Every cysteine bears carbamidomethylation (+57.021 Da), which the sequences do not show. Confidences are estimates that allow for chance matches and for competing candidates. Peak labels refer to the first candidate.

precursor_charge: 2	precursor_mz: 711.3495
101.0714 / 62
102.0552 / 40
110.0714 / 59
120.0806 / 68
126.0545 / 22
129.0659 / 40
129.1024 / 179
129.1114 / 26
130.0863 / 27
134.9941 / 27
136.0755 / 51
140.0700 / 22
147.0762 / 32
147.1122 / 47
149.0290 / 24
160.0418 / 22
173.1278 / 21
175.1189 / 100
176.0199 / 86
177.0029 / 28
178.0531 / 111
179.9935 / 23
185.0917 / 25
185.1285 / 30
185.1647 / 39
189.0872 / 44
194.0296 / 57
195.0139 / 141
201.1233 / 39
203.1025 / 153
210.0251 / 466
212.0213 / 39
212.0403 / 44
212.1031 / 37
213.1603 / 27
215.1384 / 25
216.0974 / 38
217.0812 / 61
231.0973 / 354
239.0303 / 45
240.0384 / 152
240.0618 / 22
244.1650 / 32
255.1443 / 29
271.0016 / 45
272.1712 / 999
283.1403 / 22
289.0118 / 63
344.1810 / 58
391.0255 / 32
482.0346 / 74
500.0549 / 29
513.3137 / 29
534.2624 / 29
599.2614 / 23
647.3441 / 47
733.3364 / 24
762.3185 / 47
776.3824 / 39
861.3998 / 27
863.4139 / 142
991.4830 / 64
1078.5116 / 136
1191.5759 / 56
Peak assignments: 175.1189 = y1, 272.1712 = y2, 534.2624 = y4, 647.3441 = y5, 776.3824 = y6, 863.4139 = y7, 991.4830 = y8, 1078.5116 = y9, 231.0973 = b2, 344.1810 = b3, 255.1443 = y2-NH3, 203.1025 = a2, 173.1278 = LS-CO internal, 189.0872 = SE-CO internal, 201.1233 = LS internal, 216.0974 = SQ internal, 217.0812 = SE internal, 101.0714 = imm Q, 102.0552 = imm E, 120.0806 = imm F, 129.1114 = imm R
Assignment: TELSQSELFDPR
Match confidence: 0.99
Other contenders: none found
Modifications: none
Elemental formula: C61H96N16O23
Calculated monoisotopic mass: 1420.6834 Da
Precursor error: +0.7 ppm
Bond coverage: 9 of 11
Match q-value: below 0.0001

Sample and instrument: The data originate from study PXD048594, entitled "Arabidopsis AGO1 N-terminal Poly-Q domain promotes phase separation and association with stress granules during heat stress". organism=Arabidopsis thaliana. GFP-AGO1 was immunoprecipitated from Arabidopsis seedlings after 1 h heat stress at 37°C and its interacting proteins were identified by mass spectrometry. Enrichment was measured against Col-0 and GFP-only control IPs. Conditions of this sample: material: seedlings, GFP immunoprecipitate. The protease here was trypsin. The experiment used Q Exactive Plus as its mass spectrometer.